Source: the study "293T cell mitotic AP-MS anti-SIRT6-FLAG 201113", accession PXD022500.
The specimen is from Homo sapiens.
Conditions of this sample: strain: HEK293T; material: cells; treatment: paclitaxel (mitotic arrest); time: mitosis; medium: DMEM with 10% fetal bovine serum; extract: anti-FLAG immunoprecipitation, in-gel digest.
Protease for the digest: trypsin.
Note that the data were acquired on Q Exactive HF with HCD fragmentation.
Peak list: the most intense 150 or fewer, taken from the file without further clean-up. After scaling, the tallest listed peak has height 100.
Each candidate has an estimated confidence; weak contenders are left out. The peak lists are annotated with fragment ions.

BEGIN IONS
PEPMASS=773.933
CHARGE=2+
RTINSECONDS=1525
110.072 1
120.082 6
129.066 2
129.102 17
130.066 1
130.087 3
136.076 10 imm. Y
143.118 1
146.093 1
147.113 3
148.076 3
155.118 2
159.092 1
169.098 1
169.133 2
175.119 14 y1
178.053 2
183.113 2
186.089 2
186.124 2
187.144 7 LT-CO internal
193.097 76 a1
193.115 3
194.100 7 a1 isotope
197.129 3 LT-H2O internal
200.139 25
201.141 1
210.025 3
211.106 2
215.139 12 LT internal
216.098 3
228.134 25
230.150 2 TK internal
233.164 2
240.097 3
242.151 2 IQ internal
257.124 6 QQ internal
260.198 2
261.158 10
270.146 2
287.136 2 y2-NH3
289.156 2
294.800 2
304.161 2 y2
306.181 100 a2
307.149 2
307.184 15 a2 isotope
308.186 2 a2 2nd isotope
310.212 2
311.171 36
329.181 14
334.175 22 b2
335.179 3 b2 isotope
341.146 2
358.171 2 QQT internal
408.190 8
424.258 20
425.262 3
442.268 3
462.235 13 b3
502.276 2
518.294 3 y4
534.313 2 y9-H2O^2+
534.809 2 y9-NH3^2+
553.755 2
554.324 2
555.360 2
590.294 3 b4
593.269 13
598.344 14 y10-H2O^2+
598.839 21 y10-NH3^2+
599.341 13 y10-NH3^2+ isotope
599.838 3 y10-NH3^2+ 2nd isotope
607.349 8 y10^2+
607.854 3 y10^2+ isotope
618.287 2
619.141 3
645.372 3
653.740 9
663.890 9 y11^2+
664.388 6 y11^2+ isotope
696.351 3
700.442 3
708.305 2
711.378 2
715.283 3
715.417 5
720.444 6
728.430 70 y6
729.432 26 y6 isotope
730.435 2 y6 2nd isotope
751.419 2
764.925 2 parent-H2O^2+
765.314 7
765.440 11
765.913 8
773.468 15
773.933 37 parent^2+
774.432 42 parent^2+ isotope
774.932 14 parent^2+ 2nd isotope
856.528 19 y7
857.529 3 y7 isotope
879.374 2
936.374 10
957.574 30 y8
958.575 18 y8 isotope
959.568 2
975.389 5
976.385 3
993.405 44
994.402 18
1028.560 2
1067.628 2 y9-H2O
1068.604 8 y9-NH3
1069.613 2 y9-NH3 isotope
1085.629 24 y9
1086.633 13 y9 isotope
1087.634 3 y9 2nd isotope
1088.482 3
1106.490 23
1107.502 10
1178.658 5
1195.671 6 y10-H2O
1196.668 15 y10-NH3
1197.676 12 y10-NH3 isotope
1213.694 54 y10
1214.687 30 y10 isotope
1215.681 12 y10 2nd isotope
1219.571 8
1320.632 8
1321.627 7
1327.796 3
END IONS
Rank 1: (cam)-YIQQTKPLTLER
Confidence: fairly confident
Competing matches: none found
Mods: carbamidomethylation on the N-terminus | Molecular formula: C69H115N19O21 | Calculated mass: 1545.8515 Da | Matched intensity: 63% | Backbone bonds with an ion: 9 of 11 | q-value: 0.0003 | From protein: Cleavage and polyadenylation specificity factor subunit 5 (NUDT21, O43809) | Protein's organism: Homo sapiens | Neutral mass: 1545.851 Da | Order not fixed by the main ion series: P7-L8, T9-L10